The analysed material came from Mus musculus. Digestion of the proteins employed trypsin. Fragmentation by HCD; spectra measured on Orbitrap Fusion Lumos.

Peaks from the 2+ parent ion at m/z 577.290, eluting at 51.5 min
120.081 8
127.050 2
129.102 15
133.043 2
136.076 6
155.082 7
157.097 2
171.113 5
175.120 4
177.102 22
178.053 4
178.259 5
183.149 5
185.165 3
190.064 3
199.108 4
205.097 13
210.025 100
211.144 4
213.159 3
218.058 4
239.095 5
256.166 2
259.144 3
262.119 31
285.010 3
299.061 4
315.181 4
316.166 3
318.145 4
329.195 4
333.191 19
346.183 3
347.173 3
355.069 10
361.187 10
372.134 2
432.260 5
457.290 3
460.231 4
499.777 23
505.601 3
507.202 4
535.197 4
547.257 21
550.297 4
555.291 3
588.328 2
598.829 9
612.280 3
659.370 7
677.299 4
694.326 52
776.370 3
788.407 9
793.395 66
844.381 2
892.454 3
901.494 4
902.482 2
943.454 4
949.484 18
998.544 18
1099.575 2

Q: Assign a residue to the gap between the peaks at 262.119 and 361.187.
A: The peaks are 99.068 apart, matching valine (V) with residue mass 99.068.

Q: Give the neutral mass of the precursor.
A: Take the m/z, subtract 1.00728, multiply what remains by 2, and you get 1152.565 Da.

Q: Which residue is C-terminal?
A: Arginine (R).

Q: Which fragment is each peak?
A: y7 (793.395); y6 (694.326); b3 (262.119); a2 (177.102); y5 (547.257); a4 (333.191); y9 (949.484); GV-CO internal (129.102); b2 (205.097); b4 (361.187); imm(F) (120.081); y1 (175.120); y6-NH3 (677.299); y7-NH3 (776.370); y3 (346.183); GVV internal (256.166); GV internal (157.097)

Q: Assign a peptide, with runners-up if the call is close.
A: GFGVVFSNGNR (firm)
Probably co-isolated: C(cam)GPGYPTPLEAMKGPR/3 at m/z 577.62, with b2 (218.058); y3 (329.195); b4 (372.134); y4 (457.290); b5 (535.197); y5 (588.328); y6 (659.370); y7 (788.407); y8 (901.494); y9 (998.544)